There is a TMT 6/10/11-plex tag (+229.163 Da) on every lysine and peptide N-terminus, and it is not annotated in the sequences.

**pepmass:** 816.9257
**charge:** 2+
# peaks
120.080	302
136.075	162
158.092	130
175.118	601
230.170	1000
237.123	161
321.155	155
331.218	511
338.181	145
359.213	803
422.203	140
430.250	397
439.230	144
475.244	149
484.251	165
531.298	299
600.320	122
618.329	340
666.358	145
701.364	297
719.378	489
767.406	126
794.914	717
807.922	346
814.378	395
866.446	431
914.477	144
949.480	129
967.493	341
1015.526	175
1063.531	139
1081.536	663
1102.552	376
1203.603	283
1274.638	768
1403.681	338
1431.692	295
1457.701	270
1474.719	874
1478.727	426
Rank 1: EATSTFTNITYR (confident, 99%)
Modified residues: only the fixed ones | Theoretical neutral mass: 1631.8358 Da | Observed mass: 1631.837 Da | Order not fixed by the main ion series: none
Fragment ions: intact tag at 230.170; b1+ at 359.213; y11+ at 1274.638; b8+ at 1081.536; y1+ at 175.118; a1+ at 331.218; b5+ at 719.378; b6+ at 866.446; b2+ at 430.250; y9+ at 1102.552; parent-H2O++ at 807.922; b7+ at 967.493; b4+ at 618.329; imm(F) at 120.080; b3+ at 531.298; b5-H2O+ at 701.364; y10+ at 1203.603; y8+ at 1015.526; imm(Y) at 136.075; y2-NH3+ at 321.155; y2+ at 338.181; y5+ at 666.358; y3+ at 439.230; y7+ at 914.477; y3-NH3+ at 422.203; b8-H2O+ at 1063.531; y1-NH3+ at 158.092; b7-H2O+ at 949.480; y6+ at 767.406; b4-H2O+ at 600.320

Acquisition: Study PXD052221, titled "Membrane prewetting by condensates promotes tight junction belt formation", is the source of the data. Source species: Canis lupus familiaris. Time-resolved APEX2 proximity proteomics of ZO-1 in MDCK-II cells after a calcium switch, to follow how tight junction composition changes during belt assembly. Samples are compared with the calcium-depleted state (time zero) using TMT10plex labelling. Sample conditions: strain: MDCK-II. The proteins underwent trypsin digestion. The peptides were measured on Orbitrap Fusion Lumos.